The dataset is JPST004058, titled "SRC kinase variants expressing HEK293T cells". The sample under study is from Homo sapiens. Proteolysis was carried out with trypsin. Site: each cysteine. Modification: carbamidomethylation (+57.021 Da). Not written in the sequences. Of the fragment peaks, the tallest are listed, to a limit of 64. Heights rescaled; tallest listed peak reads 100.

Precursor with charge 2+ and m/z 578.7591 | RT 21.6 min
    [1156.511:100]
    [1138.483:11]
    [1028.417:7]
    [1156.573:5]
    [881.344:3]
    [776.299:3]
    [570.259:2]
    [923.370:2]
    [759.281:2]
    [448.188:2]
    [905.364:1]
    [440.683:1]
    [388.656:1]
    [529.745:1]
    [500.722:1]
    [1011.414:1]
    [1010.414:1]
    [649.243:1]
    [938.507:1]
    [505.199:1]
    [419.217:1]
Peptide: KFY[Phospho]EQFSK
Probability: 0.90
Chemical formula: C52H74N11O17P
Precursor error: +3.0 ppm
Share of listed intensity explained: 81%
Protein match: Heat shock protein HSP 90-alpha (HSP90AA1, P07900)
Protein positions: 436-443
Neutral mass: 1155.504 Da
Order taken from the database: Y3-Q5
Assigned peaks:
    [1156.511:100] [p]
    [1138.483:11] [unassigned]
    [1028.417:7] [y7]
    [1156.573:5] [unassigned]
    [881.344:3] [y6]
    [776.299:3] [b5]
    [570.259:2] [unassigned]
    [923.370:2] [b6]
    [759.281:2] [b5-NH3]
    [448.188:2] [unassigned]
    [905.364:1] [b6-H2O]
    [440.683:1] [unassigned]
    [388.656:1] [b5++]
    [529.745:1] [unassigned]
    [500.722:1] [unassigned]
    [1011.414:1] [b7 iso1]
    [1010.414:1] [b7]
    [649.243:1] [unassigned]
    [938.507:1] [unassigned]
    [505.199:1] [unassigned]
    [419.217:1] [unassigned]